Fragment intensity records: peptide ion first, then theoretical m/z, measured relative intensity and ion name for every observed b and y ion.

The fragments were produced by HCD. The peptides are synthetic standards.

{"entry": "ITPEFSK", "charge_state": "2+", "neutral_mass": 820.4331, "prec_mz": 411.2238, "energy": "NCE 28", "peaks": [[147.113,3.2,"y(1)+"],[215.139,30.4,"b(2)+"],[234.145,5.2,"y(2)+"],[304.158,49.5,"y(5)++"],[354.682,3.2,"y(6)++"],[381.213,21.4,"y(3)+"],[510.256,8.1,"y(4)+"],[607.309,100.0,"y(5)+"],[708.356,12.2,"y(6)+"]]}

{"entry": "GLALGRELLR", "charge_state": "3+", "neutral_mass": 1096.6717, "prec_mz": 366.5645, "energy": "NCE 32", "peaks": [[171.113,14.3,"b(2)+"],[175.119,28.1,"y(1)+"],[242.150,2.9,"b(3)+"],[288.203,3.1,"y(2)+"],[343.719,1.6,"y(5)++"],[372.230,15.3,"y(6)++"],[401.287,4.8,"y(3)+"],[428.772,25.3,"y(7)++"],[464.290,100.0,"y(8)++"],[520.832,0.8,"y(9)++"],[530.330,7.4,"y(4)+"],[743.452,0.7,"y(6)+"]]}

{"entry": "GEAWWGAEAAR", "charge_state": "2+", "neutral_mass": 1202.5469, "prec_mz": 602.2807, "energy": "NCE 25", "peaks": [[175.119,2.7,"y(1)+"],[187.071,16.8,"b(2)+"],[246.156,2.6,"y(2)+"],[258.108,19.9,"b(3)+"],[317.193,5.6,"y(3)+"],[380.690,3.7,"y(7)++"],[444.188,22.1,"b(4)+"],[446.236,7.0,"y(4)+"],[473.730,15.9,"y(8)++"],[509.249,4.8,"y(9)++"],[517.273,9.3,"y(5)+"],[574.294,100.0,"y(6)+"],[630.267,10.8,"b(5)+"],[687.289,1.2,"b(6)+"],[758.326,0.9,"b(7)+"],[760.374,92.4,"y(7)+"],[887.368,0.5,"b(8)+"],[946.453,13.0,"y(8)+"],[958.405,0.3,"b(9)+"],[1017.490,6.7,"y(9)+"],[1029.443,0.2,"b(10)+"]]}

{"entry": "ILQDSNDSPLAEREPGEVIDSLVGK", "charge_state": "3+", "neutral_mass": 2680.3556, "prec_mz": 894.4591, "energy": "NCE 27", "peaks": [[147.113,2.7,"y(1)+"],[204.134,15.3,"y(2)+"],[227.175,45.6,"b(2)+"],[303.203,8.2,"y(3)+"],[355.234,23.4,"b(3)+"],[416.287,2.0,"y(4)+"],[470.261,10.5,"b(4)+"],[503.319,17.4,"y(5)+"],[557.311,11.9,"y(11)++"],[618.346,5.5,"y(6)+"],[671.336,2.6,"b(6)+"],[699.883,11.7,"y(13)++"],[720.360,1.0,"b(13)++"],[731.430,7.5,"y(7)+"],[764.404,16.4,"y(14)++"],[784.881,4.0,"b(14)++"],[786.363,5.6,"b(7)+"],[799.923,19.9,"y(15)++"],[830.498,6.3,"y(8)+"],[856.465,2.5,"y(16)++"],[873.395,3.0,"b(8)+"],[904.991,63.8,"y(17)++"],[926.440,2.3,"b(17)++"],[948.507,57.6,"y(18)++"],[959.541,1.5,"y(9)+"],[970.448,0.9,"b(9)+"],[975.974,2.3,"b(18)++"],[1006.021,28.1,"y(19)++"],[1016.562,2.6,"y(10)+"],[1063.042,31.5,"y(20)++"],[1083.532,1.3,"b(10)+"],[1106.558,54.5,"y(21)++"],[1113.615,11.5,"y(11)+"],[1133.545,1.4,"b(21)++"],[1154.569,2.6,"b(11)+"],[1164.072,100.0,"y(22)++"],[1228.101,67.2,"y(23)++"],[1242.658,2.2,"y(12)+"],[1284.643,8.8,"y(24)++"],[1398.759,1.0,"y(13)+"],[1568.755,1.3,"b(14)+"]]}

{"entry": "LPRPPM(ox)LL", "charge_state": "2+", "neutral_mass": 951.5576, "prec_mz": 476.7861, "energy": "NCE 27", "peaks": [[132.102,12.6,"y(1)+"],[211.144,3.6,"b(2)+"],[232.653,1.3,"b(4)++"],[245.186,25.7,"y(2)+"],[281.179,2.9,"b(5)++"],[354.697,100.0,"b(6)++"],[367.245,11.8,"b(3)+"],[392.221,0.9,"y(3)+"],[411.239,25.3,"b(7)++"],[420.244,56.8,"y(7)++"],[464.298,2.2,"b(4)+"],[489.274,1.2,"y(4)+"],[561.351,0.4,"b(5)+"],[586.327,17.8,"y(5)+"],[708.386,68.7,"b(6)+"],[742.428,14.6,"y(6)+"],[821.470,24.7,"b(7)+"],[839.481,40.9,"y(7)+"]]}

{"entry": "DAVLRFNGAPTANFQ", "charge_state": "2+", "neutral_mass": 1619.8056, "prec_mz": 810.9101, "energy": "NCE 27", "peaks": [[147.076,24.2,"y(1)+"],[187.071,3.5,"b(2)+"],[286.140,4.3,"b(3)+"],[294.145,8.2,"y(2)+"],[408.188,1.4,"y(3)+"],[472.751,1.7,"b(9)++"],[555.325,7.0,"b(5)+"],[571.801,2.6,"b(11)++"],[607.320,3.2,"b(12)++"],[664.341,6.7,"b(13)++"],[677.325,24.0,"y(6)+"],[702.393,3.6,"b(6)+"],[737.875,33.9,"b(14)++"],[748.362,1.9,"y(7)+"],[816.436,16.6,"b(7)+"],[873.458,5.3,"b(8)+"],[944.495,100.0,"b(9)+"],[1142.595,10.5,"b(11)+"],[1213.632,18.0,"b(12)+"],[1222.596,2.3,"y(11)+"],[1327.675,18.9,"b(13)+"],[1474.744,4.5,"b(14)+"]]}

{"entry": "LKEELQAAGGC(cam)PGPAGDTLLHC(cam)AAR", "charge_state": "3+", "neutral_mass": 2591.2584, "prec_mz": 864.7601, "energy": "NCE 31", "peaks": [[175.119,17.1,"y(1)+"],[242.186,7.0,"b(2)+"],[246.156,4.5,"y(2)+"],[307.645,7.6,"y(5)++"],[317.193,3.2,"y(3)+"],[371.229,7.3,"b(3)+"],[471.253,10.0,"y(8)++"],[477.224,20.3,"y(4)+"],[500.271,8.5,"b(4)+"],[557.277,9.5,"y(10)++"],[613.356,5.3,"b(5)+"],[614.283,35.6,"y(5)+"],[641.322,31.2,"y(12)++"],[656.322,4.3,"b(13)++"],[669.833,12.8,"y(13)++"],[718.359,100.0,"y(14)++"],[727.367,24.4,"y(6)+"],[741.414,10.1,"b(6)+"],[798.375,6.4,"y(15)++"],[812.451,12.0,"b(7)+"],[826.885,4.9,"y(16)++"],[840.451,12.9,"y(7)+"],[855.396,30.6,"y(17)++"],[883.488,13.6,"b(8)+"],[890.914,16.6,"y(18)++"],[926.433,20.7,"y(19)++"],[941.499,21.8,"y(8)+"],[990.462,7.5,"y(20)++"],[997.531,5.1,"b(10)+"],[1047.004,6.0,"y(21)++"],[1056.526,15.3,"y(9)+"],[1113.547,34.5,"y(10)+"],[1157.562,15.6,"b(11)+"],[1176.047,13.1,"y(23)++"],[1184.584,12.8,"y(11)+"],[1281.637,23.2,"y(12)+"],[1311.636,9.2,"b(13)+"],[1338.658,8.9,"y(13)+"],[1435.711,25.5,"y(14)+"]]}

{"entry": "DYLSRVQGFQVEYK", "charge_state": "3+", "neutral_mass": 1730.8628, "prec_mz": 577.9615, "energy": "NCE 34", "peaks": [[147.113,40.0,"y(1)+"],[279.098,34.3,"b(2)+"],[310.176,50.2,"y(2)+"],[318.161,0.8,"b(5)++"],[333.676,0.8,"y(5)++"],[392.182,2.9,"b(3)+"],[439.219,11.7,"y(3)+"],[538.287,10.7,"y(4)+"],[627.336,4.2,"y(10)++"],[635.315,3.3,"b(5)+"],[666.346,6.0,"y(5)+"],[670.852,64.8,"y(11)++"],[727.394,100.0,"y(12)++"],[808.925,1.8,"y(13)++"],[813.414,2.5,"y(6)+"],[862.442,1.2,"b(7)+"],[870.436,6.8,"y(7)+"],[919.463,1.8,"b(8)+"],[998.494,1.6,"y(8)+"],[1097.563,1.1,"y(9)+"],[1194.590,2.1,"b(10)+"]]}

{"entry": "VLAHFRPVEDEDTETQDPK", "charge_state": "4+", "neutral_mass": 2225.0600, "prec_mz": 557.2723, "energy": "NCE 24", "peaks": [[147.113,4.0,"y(1)+"],[213.160,7.8,"b(2)+"],[242.147,0.7,"b(6)+++"],[244.166,100.0,"y(2)+"],[284.197,2.0,"b(3)+"],[294.653,4.7,"y(5)++"],[359.174,0.6,"y(6)++"],[359.193,4.6,"y(3)+"],[362.716,1.1,"b(6)++"],[409.698,4.2,"y(7)++"],[421.256,3.7,"b(4)+"],[431.891,1.8,"b(11)+++"],[460.777,2.2,"b(8)++"],[470.233,4.3,"b(12)+++"],[487.251,15.1,"y(4)+"],[503.916,4.5,"b(13)+++"],[525.298,3.7,"b(9)++"],[568.324,1.6,"b(5)+"],[580.613,3.6,"b(15)+++"],[582.812,15.1,"b(10)++"],[588.299,68.7,"y(5)+"],[623.299,0.8,"b(16)+++"],[647.333,28.7,"b(11)++"],[704.846,87.3,"b(12)++"],[717.341,23.0,"y(6)+"],[724.425,1.5,"b(6)+"],[755.370,41.7,"b(13)++"],[818.389,4.6,"y(7)+"],[819.892,22.4,"b(14)++"],[870.415,2.3,"b(15)++"],[933.416,0.8,"y(8)+"],[1164.616,0.9,"b(10)+"]]}

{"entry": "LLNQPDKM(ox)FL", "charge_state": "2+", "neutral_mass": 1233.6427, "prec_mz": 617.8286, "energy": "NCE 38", "peaks": [[132.102,24.2,"y(1)+"],[227.175,79.4,"b(2)+"],[279.170,28.8,"y(2)+"],[341.218,21.2,"b(3)+"],[426.206,19.3,"y(3)+"],[469.277,7.6,"b(4)+"],[554.301,22.6,"y(4)+"],[669.328,7.1,"y(5)+"],[681.357,5.7,"b(6)+"],[766.380,100.0,"y(6)+"],[809.452,8.6,"b(7)+"],[956.487,7.4,"b(8)+"]]}